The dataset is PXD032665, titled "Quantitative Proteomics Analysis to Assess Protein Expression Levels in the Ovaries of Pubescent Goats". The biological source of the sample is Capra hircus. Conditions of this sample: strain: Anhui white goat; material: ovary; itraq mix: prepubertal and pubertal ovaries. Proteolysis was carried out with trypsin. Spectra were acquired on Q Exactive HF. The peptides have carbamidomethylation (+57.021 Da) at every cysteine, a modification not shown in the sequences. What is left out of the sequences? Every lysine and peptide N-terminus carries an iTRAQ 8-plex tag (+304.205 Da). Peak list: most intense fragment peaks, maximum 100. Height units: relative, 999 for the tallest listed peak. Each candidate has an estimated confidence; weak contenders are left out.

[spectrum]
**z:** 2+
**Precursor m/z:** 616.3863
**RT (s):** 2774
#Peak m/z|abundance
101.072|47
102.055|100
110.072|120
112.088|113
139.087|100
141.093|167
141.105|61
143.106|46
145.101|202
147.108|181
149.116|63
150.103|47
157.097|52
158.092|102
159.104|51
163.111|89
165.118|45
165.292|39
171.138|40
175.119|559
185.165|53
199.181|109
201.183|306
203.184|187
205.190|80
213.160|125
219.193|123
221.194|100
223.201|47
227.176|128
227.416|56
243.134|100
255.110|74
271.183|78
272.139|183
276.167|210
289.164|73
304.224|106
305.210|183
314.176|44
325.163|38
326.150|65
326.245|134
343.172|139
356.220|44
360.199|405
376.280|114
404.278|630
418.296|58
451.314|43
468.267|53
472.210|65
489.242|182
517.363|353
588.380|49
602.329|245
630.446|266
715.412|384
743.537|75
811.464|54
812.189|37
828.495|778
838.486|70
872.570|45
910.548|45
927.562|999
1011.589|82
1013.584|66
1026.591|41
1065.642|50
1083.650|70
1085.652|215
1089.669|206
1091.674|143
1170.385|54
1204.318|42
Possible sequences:
#1 VLLLEANR: very high, 99%
Modified residues: only the fixed ones; Monoisotopic mass: 1230.7603 Da; Error: -1.8 ppm; Cleavages seen: 7 of 7; Observed mass: 1230.758 Da
Ion assignments:
m/z 102.055: imm. E
m/z 112.088: imm. R-NH3
m/z 158.092: y1-NH3
m/z 175.119: y1
m/z 199.181: internal-LL-CO
m/z 227.176: internal-LL
m/z 243.134: internal-LE
m/z 272.139: y2-NH3
m/z 289.164: y2
m/z 343.172: y3-NH3
m/z 356.220: internal-LLE
m/z 360.199: y3
m/z 376.280: a1
m/z 404.278: b1
m/z 472.210: y4-NH3
m/z 489.242: y4
m/z 517.363: b2
m/z 602.329: y5
m/z 630.446: b3
m/z 715.412: y6
m/z 743.537: b4
m/z 811.464: y7-NH3
m/z 828.495: y7
m/z 872.570: b5